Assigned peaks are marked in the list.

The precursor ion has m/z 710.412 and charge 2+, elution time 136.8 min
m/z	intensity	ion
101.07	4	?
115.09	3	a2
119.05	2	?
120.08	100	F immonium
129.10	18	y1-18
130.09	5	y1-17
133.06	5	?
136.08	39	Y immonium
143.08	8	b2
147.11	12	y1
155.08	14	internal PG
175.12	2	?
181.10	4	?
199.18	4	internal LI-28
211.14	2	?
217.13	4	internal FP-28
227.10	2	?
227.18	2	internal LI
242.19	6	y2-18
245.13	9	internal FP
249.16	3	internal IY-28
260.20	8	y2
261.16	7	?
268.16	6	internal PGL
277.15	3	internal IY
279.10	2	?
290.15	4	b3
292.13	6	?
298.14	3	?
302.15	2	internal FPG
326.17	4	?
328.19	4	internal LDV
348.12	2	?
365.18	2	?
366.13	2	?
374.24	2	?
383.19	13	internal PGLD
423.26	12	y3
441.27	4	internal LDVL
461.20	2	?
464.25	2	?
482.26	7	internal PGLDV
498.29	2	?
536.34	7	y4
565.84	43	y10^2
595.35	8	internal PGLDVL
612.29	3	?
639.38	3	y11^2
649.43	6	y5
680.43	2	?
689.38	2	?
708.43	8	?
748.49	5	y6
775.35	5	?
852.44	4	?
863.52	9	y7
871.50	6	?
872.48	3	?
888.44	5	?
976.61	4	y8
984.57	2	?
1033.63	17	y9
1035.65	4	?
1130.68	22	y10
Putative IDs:
#1 AAFPGLDVLIYLK	99%
Modified residues: none | Monoisotopic mass: 1418.8173 Da | Explained intensity: 80% | Cleavages seen: 11 of 12 | Source protein: Nucleolar protein 14 (Nop14, Q8R3N1) | Residues: 541-553 | Taxon: Mus musculus

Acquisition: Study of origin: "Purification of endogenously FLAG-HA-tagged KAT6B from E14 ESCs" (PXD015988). This sample is of Mus musculus origin. Sample details: strain: E14 embryonic stem cells; material: nuclear extract; genotype: endogenous N-terminal FLAG-HA-tagged Kat6b; treatment: FLAG affinity purification, bait KAT6B; extract: anti-FLAG pull-down eluate, in-gel trypsin digest. Proteins were cut into peptides with trypsin. How were the spectra acquired? On Orbitrap Fusion Lumos, using HCD.